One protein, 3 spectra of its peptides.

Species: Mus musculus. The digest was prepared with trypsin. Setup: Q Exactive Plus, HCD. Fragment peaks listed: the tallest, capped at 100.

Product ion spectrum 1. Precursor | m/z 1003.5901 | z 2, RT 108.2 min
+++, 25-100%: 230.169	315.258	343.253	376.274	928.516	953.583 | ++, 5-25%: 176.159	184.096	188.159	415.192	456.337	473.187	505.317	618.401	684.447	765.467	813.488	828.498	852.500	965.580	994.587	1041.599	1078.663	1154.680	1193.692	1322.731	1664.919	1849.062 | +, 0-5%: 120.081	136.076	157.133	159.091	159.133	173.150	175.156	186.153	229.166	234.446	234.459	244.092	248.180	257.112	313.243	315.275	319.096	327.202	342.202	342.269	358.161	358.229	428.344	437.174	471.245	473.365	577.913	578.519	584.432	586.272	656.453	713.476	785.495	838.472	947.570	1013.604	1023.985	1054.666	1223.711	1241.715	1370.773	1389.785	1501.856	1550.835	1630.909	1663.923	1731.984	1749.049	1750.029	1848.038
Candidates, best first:
1) (+229.16)-ILK(+100.02)EDILSFLEK(+229.16) [90%]
Explained peaks:
- 376.274: y1
- 505.317: y2
- 618.401: y3
- 765.467: y4
- 852.500: y5
- 965.580: y6
- 1078.663: y7
- 1193.692: y8
- 1322.731: y9
- 1550.835: y10
- 1663.923: y11
- 343.253: b1
- 456.337: b2
- 684.447: b3
- 813.488: b4
- 928.516: b5
- 1041.599: b6
- 1154.680: b7
- 1241.715: b8
- 1501.856: b10
- 1630.909: b11
- 947.570: y6-H2O
- 1223.711: b8-H2O
- 1370.773: b9-H2O
- 315.258: a1
- 428.344: a2
- 656.453: a3
- 785.495: a4
- 1013.604: a6
- 994.587: prec-H2O 2+
- 342.202: internal-LK(+100.02)
- 358.161: internal-K(+100.02)E
- 471.245: internal-LK(+100.02)E
- 473.187: internal-K(+100.02)ED
- 586.272: internal-LK(+100.02)ED
- 120.081: imm. F
- 230.169: whole tag
- 1664.919: y11 iso1

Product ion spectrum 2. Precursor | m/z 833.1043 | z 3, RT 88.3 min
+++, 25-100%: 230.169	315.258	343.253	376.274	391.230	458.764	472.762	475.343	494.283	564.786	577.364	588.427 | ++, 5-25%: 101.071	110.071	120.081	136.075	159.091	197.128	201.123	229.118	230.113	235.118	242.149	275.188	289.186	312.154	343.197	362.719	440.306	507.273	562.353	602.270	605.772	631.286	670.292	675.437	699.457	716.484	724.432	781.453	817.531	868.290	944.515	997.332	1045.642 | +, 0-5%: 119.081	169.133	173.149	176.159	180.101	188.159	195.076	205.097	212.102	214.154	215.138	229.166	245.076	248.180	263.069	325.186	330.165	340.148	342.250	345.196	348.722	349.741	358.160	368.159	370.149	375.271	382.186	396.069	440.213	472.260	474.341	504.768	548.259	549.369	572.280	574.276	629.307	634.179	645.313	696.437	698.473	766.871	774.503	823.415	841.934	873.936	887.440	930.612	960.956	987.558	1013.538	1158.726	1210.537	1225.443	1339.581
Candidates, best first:
1) (+229.16)-IPHFGYC(+47.98)DEIDLTQLVK(+229.16) [90%]
Explained peaks:
- 376.274: y1
- 475.343: y2
- 588.427: y3
- 716.484: y4
- 817.531: y5
- 930.612: y6
- 1045.642: y7
- 1158.726: y8
- 887.440: y13 2+
- 343.253: b1
- 440.306: b2
- 577.364: b3
- 289.186: b3 2+
- 724.432: b4
- 362.719: b4 2+
- 781.453: b5
- 391.230: b5 2+
- 944.515: b6
- 472.762: b6 2+
- 548.259: b7 2+
- 1210.537: b8
- 605.772: b8 2+
- 1339.581: b9
- 670.292: b9 2+
- 698.473: y4-H2O
- 699.457: y4-NH3
- 315.258: a1
- 549.369: a3
- 696.437: a4
- 197.128: internal-LT-H2O
- 201.123: internal-ID-CO
- 205.097: internal-FG
- 212.102: internal-TQ-H2O
- 214.154: internal-QL-CO
- 215.138: internal-LT
- 229.118: internal-ID
- 230.113: internal-TQ
- 235.118: internal-PH
- 242.149: internal-QL
- 245.076: internal-DE
- 312.154: internal-DLT-H2O
- 325.186: internal-LTQ-H2O
- 330.165: internal-DLT
- 340.148: internal-DEI-H2O
- 343.197: internal-LTQ
- 358.160: internal-DEI
- 368.159: internal-FGY
- 382.186: internal-PHF
- 396.069: internal-C(+47.98)DE
- 602.270: internal-PHFGY
- 101.071: imm. Q
- 110.071: imm. H
- 120.081: imm. F
- 136.075: imm. Y
- 230.169: whole tag

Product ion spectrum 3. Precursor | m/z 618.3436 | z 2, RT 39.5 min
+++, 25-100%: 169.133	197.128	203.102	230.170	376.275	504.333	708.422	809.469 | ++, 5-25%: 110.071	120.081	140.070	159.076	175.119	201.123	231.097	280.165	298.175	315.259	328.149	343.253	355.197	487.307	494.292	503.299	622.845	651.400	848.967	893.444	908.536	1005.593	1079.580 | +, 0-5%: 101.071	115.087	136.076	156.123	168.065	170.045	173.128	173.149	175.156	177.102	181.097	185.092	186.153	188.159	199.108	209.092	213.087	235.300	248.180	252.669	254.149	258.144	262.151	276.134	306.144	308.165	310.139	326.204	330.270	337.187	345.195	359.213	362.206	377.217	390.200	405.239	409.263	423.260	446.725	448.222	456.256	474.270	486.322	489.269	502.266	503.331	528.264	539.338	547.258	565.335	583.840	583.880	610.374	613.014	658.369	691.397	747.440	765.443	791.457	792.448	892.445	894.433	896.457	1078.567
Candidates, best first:
1) TEPVTGFQK(+229.16) [99%]
Explained peaks:
- 376.275: y1
- 504.333: y2
- 651.400: y3
- 708.422: y4
- 809.469: y5
- 405.239: y5 2+
- 908.536: y6
- 1005.593: y7
- 503.299: y7 2+
- 231.097: b2
- 328.149: b3
- 528.264: b5
- 486.322: y2-H2O
- 487.307: y2-NH3
- 691.397: y4-NH3
- 791.457: y5-H2O
- 792.448: y5-NH3
- 494.292: y7-H2O 2+
- 213.087: b2-H2O
- 310.139: b3-H2O
- 203.102: a2
- 159.076: internal-TG
- 169.133: internal-PV-CO
- 173.128: internal-VT-CO
- 197.128: internal-PV
- 201.123: internal-VT
- 258.144: internal-VTG
- 276.134: internal-FQ
- 280.165: internal-PVT-H2O
- 298.175: internal-PVT
- 306.144: internal-TGF
- 355.197: internal-PVTG
- 502.266: internal-PVTGF
- 101.071: imm. Q
- 120.081: imm. F
- 230.170: whole tag

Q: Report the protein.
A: Lipoamide acyltransferase component of branched-chain alpha-keto acid dehydrogenase complex, mitochondrial (Dbt, P53395).

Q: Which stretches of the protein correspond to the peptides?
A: ILKEDILSFLEK (200-211), TEPVTGFQK (253-261), IPHFGYCDEIDLTQLVK (273-289).

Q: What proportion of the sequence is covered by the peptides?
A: 38/482 residues (8%).